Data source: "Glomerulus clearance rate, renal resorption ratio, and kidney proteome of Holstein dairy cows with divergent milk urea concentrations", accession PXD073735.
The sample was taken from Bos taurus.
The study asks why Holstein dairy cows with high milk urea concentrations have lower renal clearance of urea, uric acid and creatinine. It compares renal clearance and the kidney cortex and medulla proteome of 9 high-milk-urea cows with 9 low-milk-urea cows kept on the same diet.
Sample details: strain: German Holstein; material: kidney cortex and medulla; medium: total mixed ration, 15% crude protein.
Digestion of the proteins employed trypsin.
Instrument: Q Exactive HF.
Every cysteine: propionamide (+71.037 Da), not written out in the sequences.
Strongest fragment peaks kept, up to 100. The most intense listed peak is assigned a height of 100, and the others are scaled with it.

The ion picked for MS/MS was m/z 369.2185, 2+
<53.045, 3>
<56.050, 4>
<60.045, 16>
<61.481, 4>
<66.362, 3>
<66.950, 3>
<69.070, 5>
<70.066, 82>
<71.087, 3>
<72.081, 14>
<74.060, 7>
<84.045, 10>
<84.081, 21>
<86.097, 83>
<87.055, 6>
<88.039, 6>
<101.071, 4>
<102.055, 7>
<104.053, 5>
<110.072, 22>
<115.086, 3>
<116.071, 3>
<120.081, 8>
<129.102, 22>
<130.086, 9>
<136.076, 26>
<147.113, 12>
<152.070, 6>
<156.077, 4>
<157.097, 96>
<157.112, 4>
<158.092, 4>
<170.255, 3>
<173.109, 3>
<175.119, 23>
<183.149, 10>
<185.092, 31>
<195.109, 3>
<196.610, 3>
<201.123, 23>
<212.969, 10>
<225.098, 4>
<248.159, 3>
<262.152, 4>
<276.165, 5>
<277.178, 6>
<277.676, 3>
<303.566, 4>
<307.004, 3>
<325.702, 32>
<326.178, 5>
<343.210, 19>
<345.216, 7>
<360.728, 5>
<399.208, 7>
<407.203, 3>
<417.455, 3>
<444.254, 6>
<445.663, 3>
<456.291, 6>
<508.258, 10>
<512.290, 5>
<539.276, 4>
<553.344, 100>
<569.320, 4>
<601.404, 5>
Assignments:
ion	m/z
y5+	553.344
a2+	157.097
immonium L/I	86.097
immonium P	70.066
y6++	325.702
b2+	185.092
y1+	175.119
y3+	343.210
a1+	60.045
y5++	277.178
y4+	456.291
y3-NH3+	326.178
y1-NH3+	158.092
Peptide candidates:
  SPPLPAR, 99%
Calculated monoisotopic mass: 736.4232 Da | Precursor error: -1.0 ppm | Intensity explained: 58% | Neutral mass: 736.422 Da